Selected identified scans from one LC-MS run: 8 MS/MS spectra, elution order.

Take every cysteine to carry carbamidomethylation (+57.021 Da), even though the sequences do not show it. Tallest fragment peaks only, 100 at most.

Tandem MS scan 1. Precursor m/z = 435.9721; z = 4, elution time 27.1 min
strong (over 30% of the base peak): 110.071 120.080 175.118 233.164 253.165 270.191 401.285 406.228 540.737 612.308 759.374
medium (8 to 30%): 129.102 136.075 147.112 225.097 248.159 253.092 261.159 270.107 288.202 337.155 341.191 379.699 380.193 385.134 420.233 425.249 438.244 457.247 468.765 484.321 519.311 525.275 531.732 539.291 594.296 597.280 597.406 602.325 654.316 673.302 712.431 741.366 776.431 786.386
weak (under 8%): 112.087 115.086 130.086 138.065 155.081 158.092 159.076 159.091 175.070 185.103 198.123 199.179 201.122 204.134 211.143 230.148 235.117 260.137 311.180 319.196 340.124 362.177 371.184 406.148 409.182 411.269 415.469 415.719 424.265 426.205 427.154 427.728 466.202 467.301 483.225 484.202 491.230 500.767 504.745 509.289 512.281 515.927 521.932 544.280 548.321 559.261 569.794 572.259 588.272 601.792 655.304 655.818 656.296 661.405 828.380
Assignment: LRPGDDSSHDLM[Oxidation]LLR
ID confidence: confident, 99%
Explained intensity: 41%
Bonds covered: 12 of 14
Species: Homo sapiens
Fragment annotation:
110.07	imm. H
112.09	imm. R-NH3
158.09	y1-NH3
175.12	y1
253.17	b2-NH3
270.11	PGD internal
270.19	b2
288.20	y2
311.18	RPG internal
340.12	SHD internal
362.18	b7-H2O 2+
385.13	PGDD internal
401.29	y3
424.27	b4
425.25	y7-CH4SO 2+
426.21	RPGD internal
427.15	DSSH internal
457.25	y7 2+
468.77	y8-CH4SO 2+
483.23	b9 2+
484.32	y4-CH4SO
491.23	y13 3+
500.77	y8 2+
512.28	y9-CH4SO 2+
531.73	b10-H2O 2+
539.29	b5
540.74	b10 2+
544.28	y9 2+
548.32	y4
569.79	y10-CH4SO 2+
588.27	b11-H2O 2+
597.28	b11 2+
597.41	y5-CH4SO
601.79	y10 2+
654.32	b6
661.41	y5
712.43	y6-CH4SO
776.43	y6
828.38	b8
Probable co-eluting peptide: TWRNDLISATK/3 at m/z 435.57, with y1 147.11, y2 248.16, y3 319.20, y4 406.23, y5 519.31, b5 673.30, b6 786.39

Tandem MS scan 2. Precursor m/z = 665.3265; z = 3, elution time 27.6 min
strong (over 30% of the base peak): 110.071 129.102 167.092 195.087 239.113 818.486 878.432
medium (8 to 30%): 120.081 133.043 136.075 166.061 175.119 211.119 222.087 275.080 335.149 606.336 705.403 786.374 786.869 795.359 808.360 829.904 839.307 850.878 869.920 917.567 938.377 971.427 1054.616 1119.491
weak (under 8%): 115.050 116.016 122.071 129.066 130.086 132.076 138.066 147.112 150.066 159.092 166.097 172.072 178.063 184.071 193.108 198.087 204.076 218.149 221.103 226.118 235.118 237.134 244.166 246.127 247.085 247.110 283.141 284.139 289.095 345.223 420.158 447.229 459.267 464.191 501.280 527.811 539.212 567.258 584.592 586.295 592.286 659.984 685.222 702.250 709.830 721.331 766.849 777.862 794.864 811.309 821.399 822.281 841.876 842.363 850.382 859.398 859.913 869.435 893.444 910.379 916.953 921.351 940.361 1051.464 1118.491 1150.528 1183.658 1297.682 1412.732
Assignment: THPSCNNEHVIVFNGIR
ID confidence: confident, 99%
Explained intensity: 49%
Bonds covered: 11 of 16
Species: Homo sapiens
Fragment annotation:
110.07	imm. H
120.08	imm. F
133.04	imm. C(cam)
172.07	NG internal
175.12	y1
211.12	a2
221.10	b2-H2O
235.12	HP internal
237.13	HV internal
239.11	b2
247.09	CN-CO internal
275.08	CN internal
345.22	y3
459.27	y4
527.81	y9 2+
539.21	b9 2+
606.34	y5
702.25	PSCNNE internal
705.40	y6
811.31	b7
818.49	y7
821.40	y14-NH3 2+
829.90	y14 2+
869.44	y15-H2O 2+
869.92	y15-NH3 2+
878.43	y15 2+
917.57	y8
940.36	b8
1054.62	y9
1183.66	y10

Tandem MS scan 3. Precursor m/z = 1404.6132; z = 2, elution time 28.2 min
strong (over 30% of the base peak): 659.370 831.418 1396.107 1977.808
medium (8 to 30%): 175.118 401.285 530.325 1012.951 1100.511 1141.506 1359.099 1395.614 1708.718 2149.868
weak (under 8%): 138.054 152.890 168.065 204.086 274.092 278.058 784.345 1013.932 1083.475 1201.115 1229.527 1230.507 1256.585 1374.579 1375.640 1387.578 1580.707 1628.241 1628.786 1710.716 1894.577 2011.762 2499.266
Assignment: FYSEKECREYCGVPGDGDEELLR
ID confidence: probable, 90%
Explained intensity: 85%
Bonds covered: 9 of 22
Species: Homo sapiens
Fragment annotation:
175.12	y1
401.29	y3
530.33	y4
659.37	y5
784.35	b6
831.42	y7
1012.95	y17 2+
1083.48	b8-NH3
1100.51	y10
1141.51	y19 2+
1229.53	b9
1374.58	b10-H2O
1395.61	prec-H2O 2+
1396.11	prec-NH3 2+
1708.72	b13
1977.81	b16
2149.87	b18

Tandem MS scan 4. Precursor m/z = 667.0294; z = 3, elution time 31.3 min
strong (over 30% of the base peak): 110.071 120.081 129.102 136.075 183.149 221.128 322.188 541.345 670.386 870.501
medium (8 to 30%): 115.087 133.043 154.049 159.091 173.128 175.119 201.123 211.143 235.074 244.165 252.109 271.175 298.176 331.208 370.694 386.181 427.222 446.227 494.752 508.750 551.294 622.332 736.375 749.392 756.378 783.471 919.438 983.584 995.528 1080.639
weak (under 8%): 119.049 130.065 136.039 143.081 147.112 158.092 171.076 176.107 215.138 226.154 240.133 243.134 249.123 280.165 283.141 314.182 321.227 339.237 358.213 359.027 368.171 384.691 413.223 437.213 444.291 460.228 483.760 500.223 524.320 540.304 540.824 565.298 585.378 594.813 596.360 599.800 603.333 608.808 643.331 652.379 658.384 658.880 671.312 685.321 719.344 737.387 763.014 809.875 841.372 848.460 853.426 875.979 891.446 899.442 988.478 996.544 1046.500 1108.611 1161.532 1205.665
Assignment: TFHNKGAYPLSIEPIGVR
ID confidence: confident, 99%
Explained intensity: 65%
Bonds covered: 13 of 17
Species: Homo sapiens
Fragment annotation:
110.07	imm. H
120.08	imm. F
136.08	imm. Y
158.09	y1-NH3
173.13	LS-CO internal
175.12	y1
183.15	PL-CO internal
201.12	LS internal
211.14	PL internal
215.14	IE-CO internal
221.13	a2
243.13	IE internal
249.12	b2
252.11	HN internal
271.18	y5 2+
280.17	PLS-H2O internal
298.18	PLS internal
314.18	y3-NH3
331.21	y3
368.17	b3-H2O
386.18	b3
444.29	y4
460.23	b8 2+
500.22	b4
508.75	b9 2+
524.32	y5-NH3
540.30	PLSIE internal
540.82	y10 2+
541.35	y5
565.30	b10 2+
599.80	b11-H2O 2+
608.81	b11 2+
652.38	y6-H2O
670.39	y6
756.38	b7
783.47	y7
870.50	y8
875.98	y16 2+
891.45	a8
919.44	b8
983.58	y9
1080.64	y10
Probable co-eluting peptide: KPIFVPLSNYR/2 at m/z 667.39, with b2 226.15, b3 339.24, b5 585.38, y6 749.39, y7 848.46, y8 995.53, y9 1108.61, y10 1205.67

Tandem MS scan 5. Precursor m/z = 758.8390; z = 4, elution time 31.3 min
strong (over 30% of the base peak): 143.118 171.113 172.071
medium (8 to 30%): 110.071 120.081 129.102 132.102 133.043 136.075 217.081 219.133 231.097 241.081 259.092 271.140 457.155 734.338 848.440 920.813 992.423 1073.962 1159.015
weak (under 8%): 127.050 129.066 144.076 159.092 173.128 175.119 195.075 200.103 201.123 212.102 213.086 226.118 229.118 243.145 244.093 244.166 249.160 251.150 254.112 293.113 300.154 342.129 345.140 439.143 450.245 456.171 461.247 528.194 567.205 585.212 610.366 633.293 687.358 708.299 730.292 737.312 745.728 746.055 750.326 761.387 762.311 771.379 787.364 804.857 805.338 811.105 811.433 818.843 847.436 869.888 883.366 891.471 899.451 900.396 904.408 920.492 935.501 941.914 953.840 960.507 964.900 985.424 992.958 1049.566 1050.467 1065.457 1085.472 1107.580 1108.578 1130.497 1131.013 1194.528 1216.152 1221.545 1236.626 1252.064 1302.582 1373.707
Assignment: AVEETDAGLYTCNLHHHYCHLYESL
ID confidence: confident, 99%
Explained intensity: 39%
Bonds covered: 15 of 24
Species: Homo sapiens
Fragment annotation:
110.07	imm. H
132.10	y1
133.04	imm. C(cam)
136.08	imm. Y
143.12	a2
171.11	b2
201.12	y2-H2O
219.13	y2
244.09	DAG internal
300.15	b3
345.14	TDAG internal
761.39	y6
804.86	y12 2+
941.91	y14 2+
992.42	y15 2+
1065.46	y16-NH3 2+
1073.96	y16 2+
1130.50	y17 2+
1159.02	y18 2+
1194.53	y19 2+
1221.55	y9
1252.06	y20 2+
1302.58	y21 2+

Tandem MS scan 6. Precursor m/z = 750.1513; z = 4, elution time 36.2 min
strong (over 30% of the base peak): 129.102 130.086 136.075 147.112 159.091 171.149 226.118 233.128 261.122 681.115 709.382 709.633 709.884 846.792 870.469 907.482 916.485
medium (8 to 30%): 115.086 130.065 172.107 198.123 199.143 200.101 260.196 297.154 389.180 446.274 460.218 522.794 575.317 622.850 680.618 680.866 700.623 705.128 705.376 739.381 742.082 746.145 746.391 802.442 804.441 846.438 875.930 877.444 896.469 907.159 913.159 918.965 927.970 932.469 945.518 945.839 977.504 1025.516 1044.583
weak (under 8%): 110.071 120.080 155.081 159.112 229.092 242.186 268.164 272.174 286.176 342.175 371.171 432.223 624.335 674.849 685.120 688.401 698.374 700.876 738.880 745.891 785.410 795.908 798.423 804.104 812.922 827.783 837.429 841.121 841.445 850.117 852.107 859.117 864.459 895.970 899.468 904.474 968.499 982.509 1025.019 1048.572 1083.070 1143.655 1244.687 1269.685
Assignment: YPQAGAGEKPREQVLETVKNNIEWLK
ID confidence: confident, 99%
Explained intensity: 71%
Bonds covered: 19 of 25
Species: Homo sapiens
Fragment annotation:
129.10	y1-H2O
130.09	y1-NH3
136.08	imm. Y
147.11	y1
159.09	imm. W
172.11	QA-CO internal
198.12	PQ-CO internal
200.10	QA internal
226.12	PQ internal
229.09	NN internal
233.13	a2
242.19	y2-H2O
260.20	y2
261.12	b2
297.15	PQA internal
342.18	NNI internal
371.17	b3-H2O
389.18	b3
432.22	a4
446.27	y3
460.22	b4
522.79	y8 2+
575.32	y4
622.85	y10 2+
685.12	y24 4+
688.40	y5
709.38	y25 4+
709.63	y25 4+ isotope
709.88	y25 4+ 2nd isotope
742.08	y18 3+
745.89	prec-NH3 4+
746.15	prec-NH3 4+ isotope
746.39	prec-NH3 4+ 2nd isotope
785.41	y6-NH3
802.44	y6
804.10	y20 3+
804.44	y20 3+ isotope
812.92	b15 2+
827.78	y21 3+
846.79	y22 3+
870.47	y23 3+
877.44	b16 2+
913.16	y24 3+
916.49	y7
918.97	b17-H2O 2+
927.97	b17 2+
968.50	b18-H2O 2+
977.50	b18 2+
1044.58	y8
1048.57	y17 2+
1143.66	y9
1244.69	y10
1269.69	y22 2+

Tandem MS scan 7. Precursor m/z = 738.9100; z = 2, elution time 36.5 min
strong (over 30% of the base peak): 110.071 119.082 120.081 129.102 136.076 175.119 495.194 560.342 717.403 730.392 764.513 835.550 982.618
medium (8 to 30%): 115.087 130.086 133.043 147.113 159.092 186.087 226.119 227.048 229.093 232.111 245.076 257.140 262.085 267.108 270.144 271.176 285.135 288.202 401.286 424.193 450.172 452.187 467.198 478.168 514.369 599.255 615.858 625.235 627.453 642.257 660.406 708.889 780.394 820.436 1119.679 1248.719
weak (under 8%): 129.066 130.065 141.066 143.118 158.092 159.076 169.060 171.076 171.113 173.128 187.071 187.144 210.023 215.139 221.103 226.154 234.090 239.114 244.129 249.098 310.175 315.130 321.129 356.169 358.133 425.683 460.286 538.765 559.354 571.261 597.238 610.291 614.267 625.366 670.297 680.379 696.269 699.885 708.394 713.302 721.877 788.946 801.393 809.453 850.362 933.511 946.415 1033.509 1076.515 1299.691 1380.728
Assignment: [Carbamyl]-GQEHFAHLLILR
ID confidence: confident, 99%
Explained intensity: 57%
Bonds covered: 10 of 11
Species: Homo sapiens
Fragment annotation:
110.07	imm. H
120.08	imm. F
158.09	y1-NH3
175.12	y1
229.09	b2
239.11	EH-CO internal
249.10	EH-H2O internal
257.14	HF-CO internal
267.11	EH internal
271.18	y2-NH3
285.14	HF internal
288.20	y2
356.17	HFA internal
358.13	b3
401.29	y3
425.68	b7 2+
467.20	a4
478.17	b4-NH3
495.19	b4
514.37	y4
538.77	b9 2+
560.34	y9 2+
614.27	a5
615.86	y10-H2O 2+
625.24	b5-NH3
627.45	y5
642.26	b5
680.38	y11-NH3 2+
696.27	b6-NH3
713.30	b6
730.39	prec-NH3 2+
764.51	y6
835.55	y7
850.36	b7
946.42	b8-NH3
982.62	y8
1119.68	y9
1248.72	y10

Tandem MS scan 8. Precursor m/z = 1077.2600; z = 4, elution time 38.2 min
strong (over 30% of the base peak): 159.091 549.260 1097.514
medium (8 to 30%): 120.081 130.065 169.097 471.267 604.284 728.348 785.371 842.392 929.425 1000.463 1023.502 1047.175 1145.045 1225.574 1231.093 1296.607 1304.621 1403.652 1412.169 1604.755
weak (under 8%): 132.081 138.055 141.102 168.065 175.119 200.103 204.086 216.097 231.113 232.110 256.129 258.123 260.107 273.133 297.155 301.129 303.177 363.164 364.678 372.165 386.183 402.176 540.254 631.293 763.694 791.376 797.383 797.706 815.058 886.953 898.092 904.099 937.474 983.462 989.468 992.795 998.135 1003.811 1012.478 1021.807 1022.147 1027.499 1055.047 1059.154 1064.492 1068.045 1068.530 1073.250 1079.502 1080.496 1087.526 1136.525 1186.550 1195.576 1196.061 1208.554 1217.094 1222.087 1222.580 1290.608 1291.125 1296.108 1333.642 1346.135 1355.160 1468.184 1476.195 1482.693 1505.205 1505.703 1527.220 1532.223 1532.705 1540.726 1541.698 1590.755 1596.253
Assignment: QCQLQRPLRGFTWTTGDQDTAFTNWAQPASGGPCPAQR with an M+1 precursor
ID confidence: probable, 90%
Explained intensity: 78%
Bonds covered: 21 of 37
Species: Homo sapiens
Fragment annotation:
120.08	imm. F
141.10	PA-CO internal
159.09	imm. W
169.10	PA internal
175.12	y1
200.10	AQ internal
216.10	TN internal
256.13	PAS internal
258.12	WA internal
273.13	NW-CO internal
297.16	AQP internal
301.13	NW internal
303.18	y2
363.16	FTN internal
364.68	y6 2+
372.17	NWA internal
386.18	WAQ internal
402.18	TNW internal
471.27	y4
540.25	y11-H2O 2+
549.26	y11 2+
604.28	y12-H2O 2+
631.29	y5
728.35	y6
763.69	b19 3+
785.37	y7
797.38	b20 3+
842.39	y8
886.95	b14 2+
929.43	y9
937.47	b15 2+
1000.46	y10
1003.81	b25 3+
1023.50	b17 2+
1079.50	y11-H2O
1080.50	y11-NH3
1087.53	b18 2+
1097.51	y11
1136.53	b19-NH3 2+
1145.05	b19 2+
1186.55	b20-H2O 2+
1195.58	b20 2+
1208.55	y12-NH3
1222.09	b21-H2O 2+
1222.58	b21-NH3 2+
1225.57	y12
1231.09	b21 2+
1296.11	b22-NH3 2+
1296.61	y13
1304.62	b22 2+
1346.14	b23-H2O 2+
1403.65	b24-NH3 2+
1412.17	b24 2+
1482.69	y14
1505.21	b25 2+
1505.70	b25 2+ isotope
1532.22	b26-NH3 2+
1540.73	b26 2+
1596.25	b27-NH3 2+
1604.76	b27 2+

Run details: The analysed material came from Homo sapiens. The sample: material: urine; clinical group: healthy; extract: protein fraction (ultrafiltration retentate, digested); fraction: fraction 7-9; method: LC-MS/MS, Q Exactive. Fragment ions were generated by HCD.